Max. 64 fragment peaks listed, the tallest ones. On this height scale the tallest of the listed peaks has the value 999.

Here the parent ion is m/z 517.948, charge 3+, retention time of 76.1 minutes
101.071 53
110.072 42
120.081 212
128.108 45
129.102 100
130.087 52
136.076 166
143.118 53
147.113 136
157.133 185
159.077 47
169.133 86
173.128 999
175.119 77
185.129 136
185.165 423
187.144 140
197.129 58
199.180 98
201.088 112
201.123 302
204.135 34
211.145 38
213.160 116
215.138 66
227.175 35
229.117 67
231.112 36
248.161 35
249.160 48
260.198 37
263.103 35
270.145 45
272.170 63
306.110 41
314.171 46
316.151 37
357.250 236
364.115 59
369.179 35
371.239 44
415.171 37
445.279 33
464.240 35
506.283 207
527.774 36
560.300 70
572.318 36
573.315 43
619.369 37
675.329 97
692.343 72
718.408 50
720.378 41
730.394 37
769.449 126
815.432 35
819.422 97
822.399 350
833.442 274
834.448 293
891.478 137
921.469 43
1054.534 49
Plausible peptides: {"ALAELYGSQLPHPR": "99%"}
Chemical formula: C70H110N20O20; Calculated mass: 1550.8205 Da; Explained intensity: 23%; Cleavages seen: 8 of 13; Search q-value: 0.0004
Assigned peaks:
m/z 101.071: imm. Q
m/z 110.072: imm. H
m/z 136.076: imm. Y
m/z 157.133: a2
m/z 175.119: y1
m/z 185.129: b2
m/z 272.170: y2
m/z 314.171: int LAE
m/z 506.283: y4
m/z 527.774: y9++
m/z 619.369: y5
m/z 730.394: y6-NH3
m/z 834.448: y7
m/z 891.478: y8
m/z 1054.534: y9

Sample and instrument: Peptides were produced with trypsin as the protease. Ion dissociation was performed by HCD.